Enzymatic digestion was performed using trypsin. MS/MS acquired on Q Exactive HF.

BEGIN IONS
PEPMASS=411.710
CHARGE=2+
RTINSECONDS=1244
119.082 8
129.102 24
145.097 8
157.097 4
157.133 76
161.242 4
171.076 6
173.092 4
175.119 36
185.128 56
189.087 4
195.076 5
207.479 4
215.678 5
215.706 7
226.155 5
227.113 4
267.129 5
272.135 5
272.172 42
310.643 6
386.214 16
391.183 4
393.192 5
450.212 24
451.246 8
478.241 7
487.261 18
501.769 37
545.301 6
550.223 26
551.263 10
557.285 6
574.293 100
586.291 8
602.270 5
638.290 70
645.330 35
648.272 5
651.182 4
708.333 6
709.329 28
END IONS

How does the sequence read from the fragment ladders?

A neutral mass of 821.405 Da follows from the precursor at m/z 411.710 with charge 2+.

The y ions, taken from the C-terminus, build up from water plus a proton (19.018):
y1 175.119: +156.101 = R
y3 393.192: +218.073 = possibly A + M(+15.99), or M + S (order not shown)
y4 450.212: +57.020 = G
y5 551.263: +101.051 = T
y6 638.290: +87.027 = S
y7 709.329: +71.039 = A
Whole peptide (MH+) minus the last y ion: 113.08 = L/I

Partial sequence: LASTG[218.073]R. Each L may be isoleucine.

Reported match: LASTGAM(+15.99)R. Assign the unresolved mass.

The gap of 218.073 is AM(+15.99), calculated 218.073.
Total: 821.407 Da calculated, 821.405 Da from the precursor.

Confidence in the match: almost certain, 99%
Annotation: 157.133 (a2); 171.076 (ST-H2O internal); 175.119 (y1); 185.128 (b2); 189.087 (ST internal); 267.129 (y5-H2O^2); 310.643 (y6-H2O^2); 386.214 (y4-CH4SO); 393.192 (y3); 450.212 (y4); 487.261 (y5-CH4SO); 551.263 (y5); 574.293 (y6-CH4SO); 638.290 (y6); 645.330 (y7-CH4SO); 709.329 (y7)